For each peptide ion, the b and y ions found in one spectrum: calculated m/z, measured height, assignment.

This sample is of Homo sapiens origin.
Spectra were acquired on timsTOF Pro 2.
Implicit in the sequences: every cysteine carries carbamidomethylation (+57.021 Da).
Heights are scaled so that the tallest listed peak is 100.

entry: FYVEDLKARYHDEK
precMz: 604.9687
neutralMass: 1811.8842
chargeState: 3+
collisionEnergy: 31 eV
mz_array: [702.349, 751.884, 769.375, 833.415, 580.315, 459.725, 311.139, 528.241, 523.773, 833.897, 391.182, 654.277, 895.456, 276.155, 637.828, 691.305, 1046.538, 1122.594, 918.443, 1159.622]
intensity_array: [100, 81, 46, 37, 37, 36, 35, 35, 31, 30, 30, 30, 25, 24, 21, 21, 17, 12, 12, 8]
annotation: ["y11 2+", "y12 2+", "b12 2+", "y13 2+", "y9 2+", "y7 2+", "b2", "y4", "y8 2+", "b13 2+", "y3", "b5", "b7", "y2", "y10 2+", "y5", "y8", "b9", "y7", "y9"]

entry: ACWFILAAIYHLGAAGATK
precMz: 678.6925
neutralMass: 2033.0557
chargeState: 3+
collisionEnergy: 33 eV
mz_array: [586.825, 622.343, 688.399, 902.001, 418.154, 551.306, 565.223, 1101.605, 678.885, 808.962, 735.427, 825.458, 575.315, 494.764, 1243.679, 678.307, 988.521, 1172.642]
intensity_array: [100, 100, 74, 74, 69, 65, 64, 64, 61, 59, 57, 55, 51, 34, 31, 23, 18, 18]
annotation: ["y12 2+", "y13 2+", "y8", "y17 2+", "b3", "y11 2+", "b4", "y11", "y14 2+", "y16 2+", "y15 2+", "y9", "y7", "y10 2+", "y13", "b5", "y10", "y12"]

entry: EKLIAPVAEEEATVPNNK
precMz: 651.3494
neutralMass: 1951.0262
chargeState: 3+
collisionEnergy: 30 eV
mz_array: [472.251, 743.405, 571.320, 484.313, 372.206, 476.279, 751.471, 672.367, 699.349, 261.156, 501.249, 691.364, 326.705, 555.350, 258.145, 605.322, 540.800, 1080.594, 1201.570, 565.770, 1001.490, 740.898, 375.199, 734.868, 822.508, 872.447, 371.229, 640.840, 1480.789, 1209.636, 951.551, 1130.532, 1280.673, 1381.721, 652.403, 847.952]
intensity_array: [100, 33, 28, 24, 23, 21, 20, 19, 17, 17, 16, 15, 15, 15, 14, 14, 13, 12, 12, 11, 11, 11, 10, 9, 9, 8, 8, 8, 8, 7, 5, 5, 5, 3, 1, 1]
annotation: ["y4", "y7", "y5", "b4", "y7 2+", "b9 2+", "b7", "y6", "y13 2+", "y2", "y9 2+", "b13 2+", "b6 2+", "b5", "b2", "b11 2+", "b10 2+", "b10", "y11", "y10 2+", "y9", "b14 2+", "y3", "y14 2+", "b8", "y8", "b3", "b12 2+", "b14", "b11", "b9", "y10", "b12", "b13", "b6", "y16 2+"]

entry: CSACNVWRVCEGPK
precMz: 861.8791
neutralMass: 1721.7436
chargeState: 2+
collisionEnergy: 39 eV
mz_array: [319.107, 593.181, 1130.578, 590.260, 1031.509, 1422.571]
intensity_array: [100, 97, 73, 71, 62, 10]
annotation: ["b3", "b5", "y9", "y5", "y8", "b11"]

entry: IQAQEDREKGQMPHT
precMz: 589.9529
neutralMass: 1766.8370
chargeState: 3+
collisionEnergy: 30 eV
mz_array: [763.854, 827.884, 664.307, 578.291, 242.150, 599.785, 728.336, 549.781, 970.459, 570.288, 824.897, 354.177, 670.298, 313.187, 464.221, 798.393, 421.212]
intensity_array: [100, 90, 58, 54, 46, 46, 45, 39, 33, 32, 31, 27, 21, 21, 21, 7, 3]
annotation: ["y13 2+", "y14 2+", "y11 2+", "b10 2+", "b2", "y10 2+", "y12 2+", "b9 2+", "b8", "b5", "b14 2+", "y3", "y6", "b3", "y8 2+", "y7", "b7 2+"]

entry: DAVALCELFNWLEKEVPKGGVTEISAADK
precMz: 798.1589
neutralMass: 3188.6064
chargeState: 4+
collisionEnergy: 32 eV
mz_array: [286.140, 417.714, 630.292, 1178.604, 357.177, 470.261, 733.373, 1029.049, 636.843, 491.246, 1086.071, 872.418]
intensity_array: [100, 44, 36, 30, 29, 26, 26, 26, 25, 15, 13, 8]
annotation: ["b3", "y8 2+", "b6", "b21 2+", "b4", "b5", "y7", "y19 2+", "y13 2+", "y5", "y20 2+", "b8"]